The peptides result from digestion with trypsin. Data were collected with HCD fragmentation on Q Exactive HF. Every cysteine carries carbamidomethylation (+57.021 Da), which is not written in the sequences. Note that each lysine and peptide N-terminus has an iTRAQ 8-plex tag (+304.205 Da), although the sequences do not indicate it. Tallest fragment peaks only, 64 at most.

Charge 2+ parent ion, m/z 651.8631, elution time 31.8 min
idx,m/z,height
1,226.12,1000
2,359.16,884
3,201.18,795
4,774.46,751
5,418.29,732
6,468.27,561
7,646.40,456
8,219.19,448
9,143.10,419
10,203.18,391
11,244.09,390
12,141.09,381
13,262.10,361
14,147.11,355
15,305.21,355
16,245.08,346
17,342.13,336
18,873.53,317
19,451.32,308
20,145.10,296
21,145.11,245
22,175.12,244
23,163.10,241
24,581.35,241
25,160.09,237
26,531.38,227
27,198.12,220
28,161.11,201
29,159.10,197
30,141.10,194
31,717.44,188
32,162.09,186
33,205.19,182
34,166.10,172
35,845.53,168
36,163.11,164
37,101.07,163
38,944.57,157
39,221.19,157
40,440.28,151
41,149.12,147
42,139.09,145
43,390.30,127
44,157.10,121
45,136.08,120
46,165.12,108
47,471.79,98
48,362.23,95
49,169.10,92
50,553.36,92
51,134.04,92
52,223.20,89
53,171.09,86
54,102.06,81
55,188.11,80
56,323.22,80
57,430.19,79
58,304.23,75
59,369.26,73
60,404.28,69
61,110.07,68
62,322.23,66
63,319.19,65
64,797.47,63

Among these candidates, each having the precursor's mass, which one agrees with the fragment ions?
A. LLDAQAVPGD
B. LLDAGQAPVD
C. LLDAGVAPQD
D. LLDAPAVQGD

Answer: C
How many b and y ions match? 5 for A, 6 for B, 11 for C and 5 for D.

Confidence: near certain
Fragment annotation: 359.16 = y3; 774.46 = b5; 418.29 = b1; 646.40 = b3; 244.09 = y2-H2O; 262.10 = y2; 245.08 = y2-NH3; 342.13 = y3-NH3; 873.53 = b6; 531.38 = b2; 717.44 = b4; 845.53 = a6; 101.07 = Q immonium; 944.57 = b7; 390.30 = a1; 134.04 = y1; 430.19 = y4